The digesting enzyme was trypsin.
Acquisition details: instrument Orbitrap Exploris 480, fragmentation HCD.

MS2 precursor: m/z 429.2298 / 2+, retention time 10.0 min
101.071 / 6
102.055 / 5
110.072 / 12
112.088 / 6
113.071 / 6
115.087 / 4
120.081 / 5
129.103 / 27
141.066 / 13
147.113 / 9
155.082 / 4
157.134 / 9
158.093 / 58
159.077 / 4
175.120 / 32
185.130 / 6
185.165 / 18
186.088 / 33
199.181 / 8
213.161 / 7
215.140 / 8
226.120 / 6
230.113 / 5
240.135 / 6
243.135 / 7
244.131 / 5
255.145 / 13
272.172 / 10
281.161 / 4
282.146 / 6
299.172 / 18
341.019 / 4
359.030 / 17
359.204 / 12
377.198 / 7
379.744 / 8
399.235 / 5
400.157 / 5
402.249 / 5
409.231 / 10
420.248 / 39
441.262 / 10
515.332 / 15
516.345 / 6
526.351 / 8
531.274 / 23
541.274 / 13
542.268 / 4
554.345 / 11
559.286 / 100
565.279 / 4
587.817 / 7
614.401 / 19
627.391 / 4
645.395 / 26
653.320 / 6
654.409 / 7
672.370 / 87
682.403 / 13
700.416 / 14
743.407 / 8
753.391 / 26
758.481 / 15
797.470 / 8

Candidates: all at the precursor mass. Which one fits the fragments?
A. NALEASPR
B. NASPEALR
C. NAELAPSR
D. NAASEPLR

The peptide is NALEASPR (A).

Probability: 99%
Peaks accounted for:
102.055: E immonium
112.088: R-NH3 immonium
141.066: internal-AS-H2O
157.134: internal-AL-CO
158.093: a2
159.077: internal-AS
175.120: y1
185.130: internal-AL
186.088: b2
215.140: internal-LE-CO
243.135: internal-LE
255.145: y2-NH3
272.172: y2
281.161: b3-H2O
282.146: b3-NH3
299.172: b3
359.204: y3
541.274: y5-H2O
559.286: y5
672.370: y6
743.407: y7